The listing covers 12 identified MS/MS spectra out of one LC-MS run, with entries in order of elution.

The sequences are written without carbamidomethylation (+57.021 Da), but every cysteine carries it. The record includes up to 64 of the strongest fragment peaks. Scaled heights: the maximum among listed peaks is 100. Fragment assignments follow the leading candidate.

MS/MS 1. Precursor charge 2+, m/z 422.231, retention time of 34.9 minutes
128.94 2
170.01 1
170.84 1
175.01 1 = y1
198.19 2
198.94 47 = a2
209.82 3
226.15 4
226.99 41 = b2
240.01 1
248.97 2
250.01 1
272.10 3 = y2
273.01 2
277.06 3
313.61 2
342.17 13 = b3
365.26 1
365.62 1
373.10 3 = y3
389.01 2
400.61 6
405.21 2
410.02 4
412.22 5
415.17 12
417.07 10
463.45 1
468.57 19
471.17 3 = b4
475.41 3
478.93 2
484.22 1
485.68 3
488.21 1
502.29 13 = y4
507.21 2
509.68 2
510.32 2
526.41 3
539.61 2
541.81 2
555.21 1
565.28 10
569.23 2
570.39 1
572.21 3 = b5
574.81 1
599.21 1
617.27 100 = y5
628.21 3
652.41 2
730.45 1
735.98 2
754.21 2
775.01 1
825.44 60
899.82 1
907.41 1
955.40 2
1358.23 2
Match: LIDETPR, confident, 99%
Bonds covered: 5 of 6
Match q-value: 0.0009

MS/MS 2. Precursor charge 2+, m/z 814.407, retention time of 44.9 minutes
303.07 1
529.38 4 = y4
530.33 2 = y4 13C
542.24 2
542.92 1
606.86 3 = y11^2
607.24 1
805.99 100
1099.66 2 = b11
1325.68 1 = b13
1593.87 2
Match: QTADEAPTLGDPEKR, probable, 90%
Bonds covered: 3 of 14
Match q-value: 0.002

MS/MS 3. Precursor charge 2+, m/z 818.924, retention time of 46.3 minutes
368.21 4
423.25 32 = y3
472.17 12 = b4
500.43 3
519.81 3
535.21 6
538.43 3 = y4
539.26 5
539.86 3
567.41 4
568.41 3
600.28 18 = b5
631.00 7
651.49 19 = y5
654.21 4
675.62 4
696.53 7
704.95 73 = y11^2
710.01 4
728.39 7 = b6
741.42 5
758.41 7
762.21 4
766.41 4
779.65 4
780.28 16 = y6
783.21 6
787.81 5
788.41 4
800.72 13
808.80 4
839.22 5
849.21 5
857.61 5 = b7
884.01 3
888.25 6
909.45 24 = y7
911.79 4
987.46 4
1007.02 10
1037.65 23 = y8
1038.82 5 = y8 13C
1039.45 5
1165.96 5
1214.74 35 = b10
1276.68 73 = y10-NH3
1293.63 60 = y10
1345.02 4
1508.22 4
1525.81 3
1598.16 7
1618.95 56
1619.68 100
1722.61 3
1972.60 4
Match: LDDQKKEEIDFTR, confident, 99%
Bonds covered: 9 of 12
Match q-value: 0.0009

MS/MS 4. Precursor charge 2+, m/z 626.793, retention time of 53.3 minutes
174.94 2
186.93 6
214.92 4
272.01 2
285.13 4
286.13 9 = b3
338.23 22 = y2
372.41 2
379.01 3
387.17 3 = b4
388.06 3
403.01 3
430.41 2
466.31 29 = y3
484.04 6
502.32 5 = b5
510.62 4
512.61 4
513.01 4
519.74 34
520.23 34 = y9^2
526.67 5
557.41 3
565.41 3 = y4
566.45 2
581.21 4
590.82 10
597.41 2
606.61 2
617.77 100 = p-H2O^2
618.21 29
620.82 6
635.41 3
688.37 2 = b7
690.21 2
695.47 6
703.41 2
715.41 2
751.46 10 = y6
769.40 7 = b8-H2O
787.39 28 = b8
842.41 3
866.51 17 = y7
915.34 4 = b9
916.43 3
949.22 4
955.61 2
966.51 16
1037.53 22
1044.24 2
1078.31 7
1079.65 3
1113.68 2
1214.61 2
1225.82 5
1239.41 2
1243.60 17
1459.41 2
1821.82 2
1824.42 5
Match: DVATDEGVQYR, confident, 99%
Bonds covered: 7 of 10
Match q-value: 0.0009

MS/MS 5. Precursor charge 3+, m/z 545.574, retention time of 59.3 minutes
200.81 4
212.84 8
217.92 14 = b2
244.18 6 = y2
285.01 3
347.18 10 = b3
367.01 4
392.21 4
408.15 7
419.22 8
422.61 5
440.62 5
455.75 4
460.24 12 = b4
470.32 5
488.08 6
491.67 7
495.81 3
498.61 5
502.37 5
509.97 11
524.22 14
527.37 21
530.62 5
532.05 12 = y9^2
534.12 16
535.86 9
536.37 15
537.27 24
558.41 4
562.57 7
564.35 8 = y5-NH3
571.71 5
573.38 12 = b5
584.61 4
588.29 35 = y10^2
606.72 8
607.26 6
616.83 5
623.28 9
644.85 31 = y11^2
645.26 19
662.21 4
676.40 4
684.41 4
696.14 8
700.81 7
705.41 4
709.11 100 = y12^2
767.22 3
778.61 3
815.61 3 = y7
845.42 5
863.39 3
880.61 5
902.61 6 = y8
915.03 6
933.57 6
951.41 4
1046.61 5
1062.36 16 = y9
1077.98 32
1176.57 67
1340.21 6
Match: GCEIICSAYHAEPK, confident, 99%
Bonds covered: 7 of 13
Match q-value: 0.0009

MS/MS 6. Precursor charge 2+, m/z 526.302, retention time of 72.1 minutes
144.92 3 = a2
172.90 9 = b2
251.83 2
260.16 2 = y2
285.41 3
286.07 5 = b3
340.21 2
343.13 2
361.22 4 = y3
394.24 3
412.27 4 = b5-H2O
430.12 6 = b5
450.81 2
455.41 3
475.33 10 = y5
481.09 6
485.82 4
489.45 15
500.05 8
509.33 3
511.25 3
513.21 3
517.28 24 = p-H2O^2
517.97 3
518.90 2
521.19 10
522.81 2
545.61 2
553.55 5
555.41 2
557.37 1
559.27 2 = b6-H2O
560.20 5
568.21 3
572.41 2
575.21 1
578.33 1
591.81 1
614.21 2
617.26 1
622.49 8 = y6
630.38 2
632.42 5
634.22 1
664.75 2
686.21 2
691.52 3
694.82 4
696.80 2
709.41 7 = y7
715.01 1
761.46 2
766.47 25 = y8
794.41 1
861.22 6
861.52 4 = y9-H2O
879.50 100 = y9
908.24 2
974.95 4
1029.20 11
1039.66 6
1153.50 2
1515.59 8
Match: TAIGSFGGTLK, confident, 99%
Bonds covered: 7 of 10
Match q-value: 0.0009

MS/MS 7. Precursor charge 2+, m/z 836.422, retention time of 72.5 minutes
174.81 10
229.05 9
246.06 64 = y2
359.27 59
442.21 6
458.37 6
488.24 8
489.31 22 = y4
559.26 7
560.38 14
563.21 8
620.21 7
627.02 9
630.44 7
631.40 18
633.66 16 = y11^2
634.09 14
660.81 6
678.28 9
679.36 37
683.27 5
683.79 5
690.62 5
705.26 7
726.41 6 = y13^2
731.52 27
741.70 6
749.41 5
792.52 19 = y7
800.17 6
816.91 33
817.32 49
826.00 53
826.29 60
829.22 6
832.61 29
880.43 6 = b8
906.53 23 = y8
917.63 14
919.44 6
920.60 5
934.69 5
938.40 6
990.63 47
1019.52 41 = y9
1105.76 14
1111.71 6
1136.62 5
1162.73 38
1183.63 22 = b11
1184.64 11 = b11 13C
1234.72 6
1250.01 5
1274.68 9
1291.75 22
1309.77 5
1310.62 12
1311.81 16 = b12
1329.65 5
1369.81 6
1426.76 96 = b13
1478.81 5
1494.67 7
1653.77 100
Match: YGADFVINSTDKDAR, confident, 99%
Bonds covered: 8 of 14
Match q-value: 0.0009

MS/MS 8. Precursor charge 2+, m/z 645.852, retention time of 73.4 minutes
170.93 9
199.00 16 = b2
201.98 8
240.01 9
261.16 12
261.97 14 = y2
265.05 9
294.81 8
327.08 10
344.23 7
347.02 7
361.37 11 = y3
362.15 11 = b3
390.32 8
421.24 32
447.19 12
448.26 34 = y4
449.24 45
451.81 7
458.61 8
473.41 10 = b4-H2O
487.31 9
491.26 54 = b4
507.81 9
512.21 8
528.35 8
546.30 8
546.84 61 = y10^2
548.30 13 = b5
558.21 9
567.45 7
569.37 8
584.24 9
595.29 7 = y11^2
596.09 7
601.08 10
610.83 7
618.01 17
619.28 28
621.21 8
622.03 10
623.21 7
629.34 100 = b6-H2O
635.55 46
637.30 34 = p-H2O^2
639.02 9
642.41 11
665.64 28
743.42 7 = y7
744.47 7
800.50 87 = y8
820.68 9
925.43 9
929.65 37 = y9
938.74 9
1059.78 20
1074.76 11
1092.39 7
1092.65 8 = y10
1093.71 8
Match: TPYEGVPVSVSR, confident, 99%
Bonds covered: 8 of 11
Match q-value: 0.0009

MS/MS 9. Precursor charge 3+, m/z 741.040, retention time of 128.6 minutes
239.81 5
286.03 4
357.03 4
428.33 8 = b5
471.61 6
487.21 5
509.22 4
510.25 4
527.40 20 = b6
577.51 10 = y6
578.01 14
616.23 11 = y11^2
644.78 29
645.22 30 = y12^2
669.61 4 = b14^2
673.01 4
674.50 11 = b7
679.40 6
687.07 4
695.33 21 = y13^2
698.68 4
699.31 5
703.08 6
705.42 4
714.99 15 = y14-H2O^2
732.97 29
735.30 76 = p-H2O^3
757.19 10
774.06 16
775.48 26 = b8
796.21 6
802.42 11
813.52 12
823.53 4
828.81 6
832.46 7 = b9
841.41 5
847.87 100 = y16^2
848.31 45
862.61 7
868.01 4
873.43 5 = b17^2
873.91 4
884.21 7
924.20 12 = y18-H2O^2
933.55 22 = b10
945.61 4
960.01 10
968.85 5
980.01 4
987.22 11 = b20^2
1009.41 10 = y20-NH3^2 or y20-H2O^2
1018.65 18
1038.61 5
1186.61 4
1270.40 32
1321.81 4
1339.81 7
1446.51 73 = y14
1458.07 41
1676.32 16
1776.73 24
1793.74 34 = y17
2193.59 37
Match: SVVAAVFTGTGPYSFCTGGNTK, confident, 99%
Bonds covered: 11 of 21
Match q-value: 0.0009

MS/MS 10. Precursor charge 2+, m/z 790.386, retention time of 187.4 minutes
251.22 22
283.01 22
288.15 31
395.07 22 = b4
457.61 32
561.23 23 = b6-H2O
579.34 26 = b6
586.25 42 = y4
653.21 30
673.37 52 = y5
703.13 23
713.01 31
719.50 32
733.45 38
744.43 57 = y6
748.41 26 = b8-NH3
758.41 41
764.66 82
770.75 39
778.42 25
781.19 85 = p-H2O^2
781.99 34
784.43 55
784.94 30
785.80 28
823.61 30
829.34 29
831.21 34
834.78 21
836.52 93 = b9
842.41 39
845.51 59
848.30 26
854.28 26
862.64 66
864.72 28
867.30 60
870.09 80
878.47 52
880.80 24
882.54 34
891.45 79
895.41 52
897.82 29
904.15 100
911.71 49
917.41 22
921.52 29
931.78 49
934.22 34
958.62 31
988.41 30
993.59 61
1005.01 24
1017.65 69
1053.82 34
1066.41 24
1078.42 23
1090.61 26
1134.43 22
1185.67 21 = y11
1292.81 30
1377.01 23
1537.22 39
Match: [-17.0265]-QIGLALDAAASEFYK, probable, 90%
Bonds covered: 5 of 14
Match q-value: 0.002

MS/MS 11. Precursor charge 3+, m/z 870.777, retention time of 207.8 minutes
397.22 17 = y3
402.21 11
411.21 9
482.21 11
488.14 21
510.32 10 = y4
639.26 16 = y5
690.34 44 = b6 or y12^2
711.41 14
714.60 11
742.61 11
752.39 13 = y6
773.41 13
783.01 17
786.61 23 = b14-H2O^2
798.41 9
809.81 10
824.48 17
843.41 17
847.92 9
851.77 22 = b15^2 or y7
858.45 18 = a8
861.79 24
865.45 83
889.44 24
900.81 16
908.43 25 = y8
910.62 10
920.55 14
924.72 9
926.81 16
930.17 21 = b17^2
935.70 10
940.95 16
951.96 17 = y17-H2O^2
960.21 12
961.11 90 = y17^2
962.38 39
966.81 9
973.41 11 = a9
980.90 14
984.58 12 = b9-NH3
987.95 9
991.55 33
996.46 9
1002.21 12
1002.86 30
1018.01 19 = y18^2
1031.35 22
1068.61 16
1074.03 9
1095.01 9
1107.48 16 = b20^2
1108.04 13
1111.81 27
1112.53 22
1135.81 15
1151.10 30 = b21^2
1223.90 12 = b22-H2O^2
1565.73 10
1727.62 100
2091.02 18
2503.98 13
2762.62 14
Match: GIDYQIPVDACEDLLGVLELSYK, probable, 90%
Bonds covered: 8 of 22
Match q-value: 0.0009

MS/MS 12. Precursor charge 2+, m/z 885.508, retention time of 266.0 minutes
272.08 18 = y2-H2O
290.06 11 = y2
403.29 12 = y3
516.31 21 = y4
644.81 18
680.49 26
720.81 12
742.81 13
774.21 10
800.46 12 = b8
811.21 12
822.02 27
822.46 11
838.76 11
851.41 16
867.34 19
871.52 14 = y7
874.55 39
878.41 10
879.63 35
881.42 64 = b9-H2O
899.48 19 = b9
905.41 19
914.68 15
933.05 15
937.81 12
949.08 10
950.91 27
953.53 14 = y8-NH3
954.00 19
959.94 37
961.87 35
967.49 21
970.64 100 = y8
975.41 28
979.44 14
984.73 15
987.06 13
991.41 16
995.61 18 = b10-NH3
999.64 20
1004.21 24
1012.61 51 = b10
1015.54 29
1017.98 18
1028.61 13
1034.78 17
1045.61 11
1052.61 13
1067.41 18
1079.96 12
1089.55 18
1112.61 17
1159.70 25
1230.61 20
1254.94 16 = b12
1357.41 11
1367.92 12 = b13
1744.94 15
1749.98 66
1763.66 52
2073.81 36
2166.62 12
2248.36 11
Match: AANMALDIVIEIILDR, probable, 90%
Bonds covered: 6 of 15
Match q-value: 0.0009

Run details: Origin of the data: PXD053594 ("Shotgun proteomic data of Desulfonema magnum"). This one is from Desulfonema magnum str. Montpellier. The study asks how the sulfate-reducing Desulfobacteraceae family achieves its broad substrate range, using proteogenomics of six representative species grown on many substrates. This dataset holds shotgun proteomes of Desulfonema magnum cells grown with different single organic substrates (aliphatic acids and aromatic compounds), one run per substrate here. Sample details: material: cells; medium: 4-hydroxybenzoate; extract: whole-cell lysate, in-solution tryptic digest (shotgun). The peptides come from proteins digested with trypsin. Spectrometer: Bruker Daltonics amaZon series. Fragments were measured at unit resolution, so match them within 0.5 m/z.